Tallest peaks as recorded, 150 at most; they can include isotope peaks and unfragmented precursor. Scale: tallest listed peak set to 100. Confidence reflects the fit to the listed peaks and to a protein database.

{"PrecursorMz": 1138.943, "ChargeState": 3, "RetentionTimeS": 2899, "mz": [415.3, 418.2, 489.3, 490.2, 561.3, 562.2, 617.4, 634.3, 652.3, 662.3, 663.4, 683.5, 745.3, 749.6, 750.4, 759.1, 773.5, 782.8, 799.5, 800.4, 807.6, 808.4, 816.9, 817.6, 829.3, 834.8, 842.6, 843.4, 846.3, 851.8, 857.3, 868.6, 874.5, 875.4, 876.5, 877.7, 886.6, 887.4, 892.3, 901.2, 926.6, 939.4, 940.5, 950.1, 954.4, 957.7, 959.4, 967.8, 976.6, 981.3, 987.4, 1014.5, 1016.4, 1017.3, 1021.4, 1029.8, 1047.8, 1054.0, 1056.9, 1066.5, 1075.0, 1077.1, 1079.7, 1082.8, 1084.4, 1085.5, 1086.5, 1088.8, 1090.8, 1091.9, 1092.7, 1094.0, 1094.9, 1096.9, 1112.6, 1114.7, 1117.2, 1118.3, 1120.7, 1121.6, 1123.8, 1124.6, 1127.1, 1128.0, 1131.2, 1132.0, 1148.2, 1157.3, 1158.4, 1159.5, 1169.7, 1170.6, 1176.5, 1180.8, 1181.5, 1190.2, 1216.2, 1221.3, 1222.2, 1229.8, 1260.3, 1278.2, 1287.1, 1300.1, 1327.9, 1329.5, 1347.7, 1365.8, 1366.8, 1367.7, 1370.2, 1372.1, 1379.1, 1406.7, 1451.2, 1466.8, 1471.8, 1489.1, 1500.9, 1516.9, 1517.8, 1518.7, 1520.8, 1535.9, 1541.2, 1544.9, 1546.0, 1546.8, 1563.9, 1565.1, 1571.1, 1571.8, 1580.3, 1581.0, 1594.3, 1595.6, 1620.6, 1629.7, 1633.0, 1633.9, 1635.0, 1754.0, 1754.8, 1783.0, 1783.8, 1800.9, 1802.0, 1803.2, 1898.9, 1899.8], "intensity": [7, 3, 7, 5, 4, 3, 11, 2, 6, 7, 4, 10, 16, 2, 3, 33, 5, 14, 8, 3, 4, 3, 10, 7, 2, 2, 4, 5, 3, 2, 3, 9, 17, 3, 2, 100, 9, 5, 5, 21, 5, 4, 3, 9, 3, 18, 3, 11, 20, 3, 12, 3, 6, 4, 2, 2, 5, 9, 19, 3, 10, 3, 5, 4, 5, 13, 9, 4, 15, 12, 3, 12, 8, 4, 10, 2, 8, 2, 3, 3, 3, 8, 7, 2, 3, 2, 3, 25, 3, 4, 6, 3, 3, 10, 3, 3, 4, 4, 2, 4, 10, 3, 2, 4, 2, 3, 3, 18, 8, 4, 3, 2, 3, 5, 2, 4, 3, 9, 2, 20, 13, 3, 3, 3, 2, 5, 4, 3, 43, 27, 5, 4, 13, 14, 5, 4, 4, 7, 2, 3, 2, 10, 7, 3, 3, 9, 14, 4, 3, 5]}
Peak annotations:
b2: 418.2
b3: 489.3
y3: 561.3
b4: 617.4
y4: 662.3
y4 iso1: 663.4
y11++: 683.5
b5: 745.3
b10++: 759.1
y13++: 782.8
y5: 799.5
y5 iso1: 800.4
y14-H3PO4++: 816.9
y6-H2O: 868.6
b6: 874.5
b6 iso1: 875.4
b13-H3PO4++: 877.7
y6: 886.6
y6 iso1: 887.4
y16++: 950.1
y7: 957.7
b15-H3PO4++ or y23+++: 976.6
b7: 987.4
y8: 1056.9
b17-H3PO4++: 1075.0
b8-NH3: 1085.5
b8-NH3 iso1: 1086.5
b18-H3PO4++: 1131.2
y18++: 1157.3
b9: 1159.5
y9: 1169.7
y9 iso1: 1170.6
b20-H3PO4++: 1216.2
y11: 1365.8
y11 iso1: 1366.8
b23-H3PO4++: 1379.1
y12: 1466.8
b10: 1516.9
b10 iso1: 1517.8
y13: 1563.9
y13 iso1: 1565.1
y14-H3PO4: 1633.0
y14-H3PO4 iso1: 1633.9
b13-H3PO4: 1754.0
b13-H3PO4 iso1: 1754.8
y16-H3PO4: 1800.9
y15: 1802.0
y15 iso1: 1803.2
Match: [TMT6plex]-STAQQELDGK[TMT6plex]PAS[Phospho]PTPVIVASHTANK[TMT6plex], probability 98%
Mods: a TMT 6/10/11-plex tag on the N-terminus, a TMT 6/10/11-plex tag on K10, phosphorylation on S13 and a TMT 6/10/11-plex tag on K26; Chemical formula: C137[13C]12H248N36[15N]3O49P; Theoretical neutral mass: 3413.8164 Da; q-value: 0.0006; Protein: Coatomer subunit beta' (COPB2, P35606); Neutral mass: 3413.807 Da

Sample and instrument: Sample species: Homo sapiens. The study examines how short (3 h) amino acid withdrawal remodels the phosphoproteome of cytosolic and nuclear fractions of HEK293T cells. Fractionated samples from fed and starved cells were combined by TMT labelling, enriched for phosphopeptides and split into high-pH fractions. Recorded for this sample: strain: HEK293T; material: cells; extract: phosphopeptide enrichment (Fe-NTA); fraction: 6. Digestion: trypsin. Fragmentation by CID; spectra measured on Orbitrap Fusion Lumos. Fragment masses are of low resolution, good to about 0.5 m/z.